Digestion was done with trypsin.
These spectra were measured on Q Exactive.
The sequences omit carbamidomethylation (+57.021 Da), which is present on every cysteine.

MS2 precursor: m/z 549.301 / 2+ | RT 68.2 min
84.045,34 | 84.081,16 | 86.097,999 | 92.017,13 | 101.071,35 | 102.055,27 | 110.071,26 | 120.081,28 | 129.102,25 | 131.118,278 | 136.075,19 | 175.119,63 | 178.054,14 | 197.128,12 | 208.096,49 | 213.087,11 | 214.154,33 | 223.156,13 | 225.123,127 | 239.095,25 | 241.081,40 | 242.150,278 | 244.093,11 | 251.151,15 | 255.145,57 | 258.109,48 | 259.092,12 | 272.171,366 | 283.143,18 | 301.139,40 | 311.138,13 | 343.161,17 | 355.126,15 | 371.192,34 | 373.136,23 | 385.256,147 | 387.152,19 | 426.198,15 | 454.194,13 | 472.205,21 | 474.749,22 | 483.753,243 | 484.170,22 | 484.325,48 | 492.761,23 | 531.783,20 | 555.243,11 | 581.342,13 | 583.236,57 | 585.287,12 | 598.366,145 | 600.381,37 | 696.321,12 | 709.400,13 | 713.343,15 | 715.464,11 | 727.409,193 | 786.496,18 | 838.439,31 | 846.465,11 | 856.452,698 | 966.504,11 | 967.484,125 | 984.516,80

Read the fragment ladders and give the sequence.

A precursor at m/z 549.301 with charge 2+ means a neutral mass of 1096.587 Da.

Take water plus a proton (19.018) as the start and read the y series from the C-terminus:
y1 175.119: +156.101 = R
y2 272.171: +97.052 = P
y3 385.256: +113.085 = L/I
y4 484.325: +99.069 = V
y5 598.366: +114.041 = N
y6 727.409: +129.043 = E
y7 856.452: +129.043 = E
y8 984.516: +128.064 = Q
MH+ minus the last y ion: 113.08 = L/I

b ladder (N-terminus first), start = proton (1.007):
b2 242.150: +241.143 = a gap that fits L/I + Q (order open)
b3 371.192: +129.042 = E
b? 713.343: +342.151 = residues left unassigned
What remains between the final b ion and the whole peptide (MH+, less water)? 366.24 = residues left unassigned

The match is IQEENVIPR (calculated mass 1096.588 Da). These steps cannot tell L from I.

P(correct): 0.99
Fragment matches: 175.119 -> y1, 272.171 -> y2, 385.256 -> y3, 484.325 -> y4, 598.366 -> y5, 727.409 -> y6, 856.452 -> y7, 984.516 -> y8, 492.761 -> y8++, 242.150 -> b2, 371.192 -> b3, 713.343 -> b6, 255.145 -> y2-NH3, 581.342 -> y5-NH3, 709.400 -> y6-H2O, 838.439 -> y7-H2O, 966.504 -> y8-H2O, 967.484 -> y8-NH3, 483.753 -> y8-H2O++, 225.123 -> b2-NH3, 696.321 -> b6-NH3, 214.154 -> a2, 241.081 -> int(EE-H2O), 244.093 -> int(EN), 258.109 -> int(QE), 259.092 -> int(EE), 343.161 -> int(ENV), 355.126 -> int(EEN-H2O), 373.136 -> int(EEN), 387.152 -> int(QEE), 472.205 -> int(EENV), 84.045 -> E-H2O immonium, 86.097 -> L/I immonium, 101.071 -> Q immonium, 102.055 -> E immonium